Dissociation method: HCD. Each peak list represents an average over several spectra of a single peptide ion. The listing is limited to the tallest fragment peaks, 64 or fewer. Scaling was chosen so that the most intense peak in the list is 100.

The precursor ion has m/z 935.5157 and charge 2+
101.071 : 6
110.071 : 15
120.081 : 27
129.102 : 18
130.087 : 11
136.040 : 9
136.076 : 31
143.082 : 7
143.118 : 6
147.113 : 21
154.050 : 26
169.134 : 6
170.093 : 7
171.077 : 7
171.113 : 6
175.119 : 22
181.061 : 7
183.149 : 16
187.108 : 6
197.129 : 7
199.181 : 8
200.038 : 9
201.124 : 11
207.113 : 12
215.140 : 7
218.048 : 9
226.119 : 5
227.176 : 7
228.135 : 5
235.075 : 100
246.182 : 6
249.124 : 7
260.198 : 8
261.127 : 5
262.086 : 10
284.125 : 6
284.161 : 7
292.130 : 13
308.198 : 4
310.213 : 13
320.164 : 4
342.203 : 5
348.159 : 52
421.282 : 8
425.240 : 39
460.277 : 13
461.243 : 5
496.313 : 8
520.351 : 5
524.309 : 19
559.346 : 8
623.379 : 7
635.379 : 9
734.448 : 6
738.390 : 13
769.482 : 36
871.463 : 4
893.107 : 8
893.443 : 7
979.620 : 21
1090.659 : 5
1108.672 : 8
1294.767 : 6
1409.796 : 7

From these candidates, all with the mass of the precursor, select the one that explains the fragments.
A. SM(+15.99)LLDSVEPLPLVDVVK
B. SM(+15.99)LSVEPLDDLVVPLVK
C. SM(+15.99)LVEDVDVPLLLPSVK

It's A: SM(+15.99)LLDSVEPLPLVDVVK.

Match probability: 99%
Assignments:
  129.102 y1-H2O
  130.087 y1-NH3
  147.113 y1
  171.077 b2-CH4SO
  235.075 b2
  246.182 y2
  284.161 b3-CH4SO
  308.198 internal PLP
  310.213 internal PLV
  320.164 a3
  342.203 internal LLD
  348.159 b3
  421.282 internal PLPL
  425.240 internal PLVD
  460.277 y4
  461.243 b4
  520.351 internal PLPLV
  524.309 internal PLVDV
  559.346 y5
  623.379 internal PLVDVV
  635.379 internal PLPLVD
  769.482 y7
  979.620 y9
  1090.659 y10-H2O
  1108.672 y10
  1294.767 y12
  1409.796 y13